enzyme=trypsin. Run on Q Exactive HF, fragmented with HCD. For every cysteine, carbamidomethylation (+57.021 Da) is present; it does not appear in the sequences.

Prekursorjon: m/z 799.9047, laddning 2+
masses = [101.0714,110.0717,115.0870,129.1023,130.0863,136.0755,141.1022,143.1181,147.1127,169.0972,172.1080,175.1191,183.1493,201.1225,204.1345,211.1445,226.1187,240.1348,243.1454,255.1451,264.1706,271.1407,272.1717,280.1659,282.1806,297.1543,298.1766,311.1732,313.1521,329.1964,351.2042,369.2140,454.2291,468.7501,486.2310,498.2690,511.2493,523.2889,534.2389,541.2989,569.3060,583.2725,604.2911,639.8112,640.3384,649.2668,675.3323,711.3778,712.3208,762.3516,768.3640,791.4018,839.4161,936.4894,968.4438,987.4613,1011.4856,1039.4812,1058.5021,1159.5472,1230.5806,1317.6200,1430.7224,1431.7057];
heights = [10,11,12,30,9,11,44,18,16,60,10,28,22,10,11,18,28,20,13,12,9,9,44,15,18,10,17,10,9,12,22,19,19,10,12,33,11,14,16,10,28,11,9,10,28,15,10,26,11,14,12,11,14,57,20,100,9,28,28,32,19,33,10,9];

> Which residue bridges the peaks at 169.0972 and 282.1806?
The two peaks differ by 113.0834; this matches leucine or isoleucine (L/I), residue mass 113.0841.

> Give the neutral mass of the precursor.
By the relation M = (m/z − 1.00728) × 2, M is 1597.795 Da.

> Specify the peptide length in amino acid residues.
Length: 15 residues.

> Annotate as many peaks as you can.
ion	m/z
y1 +K	147.1127
y4 +EEE	534.2389
y5 +D	649.2668
y6 +L	762.3516
y8 +PQ	987.4613
y9 +A	1058.5021
y10 +T	1159.5472
y11 +A	1230.5806
y12 +S	1317.6200
b2 +AP	169.0972
b3 +L	282.1806
b4 +S	369.2140
b6 +AT	541.2989
y1-H2O	129.1023
y1-NH3	130.0863
b3-H2O	264.1706
b4-H2O	351.2042
b6-H2O	523.2889
a2	141.1022
internal PLS-H2O	280.1659
internal APQ	297.1543
internal PLS	298.1766
internal PQLD	454.2291
internal PQLDE	583.2725
Q immonium	101.0714

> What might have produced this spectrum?
APLSATAPQLDEEEK, probability 0.90
Probably co-isolated: AREEPGQAEAPAAAEALGAGGDNEPQAAAPEPR, charge 4, m/z 800.38; its peaks: y1 175.1191, y2 272.1717, b4 486.2310, y4 498.2690, y5 569.3060, y6 640.3384, y7 711.3778, b7 768.3640, y9 936.4894, b9 968.4438, b10 1039.4812